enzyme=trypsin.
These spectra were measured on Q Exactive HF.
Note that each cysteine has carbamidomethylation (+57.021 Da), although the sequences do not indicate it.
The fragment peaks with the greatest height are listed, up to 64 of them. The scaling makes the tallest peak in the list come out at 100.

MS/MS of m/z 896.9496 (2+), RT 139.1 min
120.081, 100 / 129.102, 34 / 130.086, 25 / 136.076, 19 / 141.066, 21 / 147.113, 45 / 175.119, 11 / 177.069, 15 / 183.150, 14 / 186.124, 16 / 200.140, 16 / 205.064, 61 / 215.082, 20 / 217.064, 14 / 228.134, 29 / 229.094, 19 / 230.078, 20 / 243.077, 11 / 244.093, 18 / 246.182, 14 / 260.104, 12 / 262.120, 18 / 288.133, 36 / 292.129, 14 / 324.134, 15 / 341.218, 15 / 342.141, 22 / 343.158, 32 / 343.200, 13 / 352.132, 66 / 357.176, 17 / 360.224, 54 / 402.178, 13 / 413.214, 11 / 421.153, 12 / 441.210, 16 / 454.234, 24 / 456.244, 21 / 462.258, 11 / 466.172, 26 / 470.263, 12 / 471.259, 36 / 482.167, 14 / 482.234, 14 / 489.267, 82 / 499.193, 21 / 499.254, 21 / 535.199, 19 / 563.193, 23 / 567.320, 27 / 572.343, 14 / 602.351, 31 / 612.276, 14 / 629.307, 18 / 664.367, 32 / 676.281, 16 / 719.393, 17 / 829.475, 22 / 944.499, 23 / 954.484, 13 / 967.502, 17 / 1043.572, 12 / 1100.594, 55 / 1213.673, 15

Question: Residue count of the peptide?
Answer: Length: 16 residues.

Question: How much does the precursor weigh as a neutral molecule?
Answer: The m/z less the proton mass (1.00728), all multiplied by 2, is 1791.885 Da.

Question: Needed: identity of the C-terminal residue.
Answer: K, lysine.

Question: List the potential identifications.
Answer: M(ox)GFNNLGVDNLIENVK (confident, 99%)

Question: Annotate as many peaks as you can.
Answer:
mz,ion
120.081,imm(F)
489.267,y4
352.132,b3
205.064,b2
1100.594,y10
360.224,y3
147.113,y1
288.133,b3-CH4SO
471.259,y4-H2O
129.102,y1-H2O
664.367,y12²⁺
343.158,int. DNL
602.351,y5
228.134,int. NL
466.172,b4
130.086,y1-NH3
944.499,y8
563.193,b5-NH3
829.475,y7
141.066,b2-CH4SO
456.244,int. DNLI
230.078,int. DN
229.094,int. NN
629.307,b6-CH4SO
244.093,int. EN
262.120,int. FN
357.176,int. IEN
200.140,int. NL-CO
676.281,b6-NH3
177.069,a2
341.218,int. NLI
324.134,a3
1213.673,y11
246.182,y2
402.178,b4-CH4SO
343.200,y3-NH3
470.263,int. NLIE
1043.572,y9

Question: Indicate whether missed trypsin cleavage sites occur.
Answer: No, none.

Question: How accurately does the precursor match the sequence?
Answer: The calculated value is m/z 896.9485, and the resulting error is +1.2 ppm.

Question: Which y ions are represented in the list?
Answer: y1, y2, y3, y4, y5, y7, y8, y9, y10, y11 and y12.

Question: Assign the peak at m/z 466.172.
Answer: m/z 466.172 is labelled b4, which refers to the first 4 residues (MGFN), charge 1+.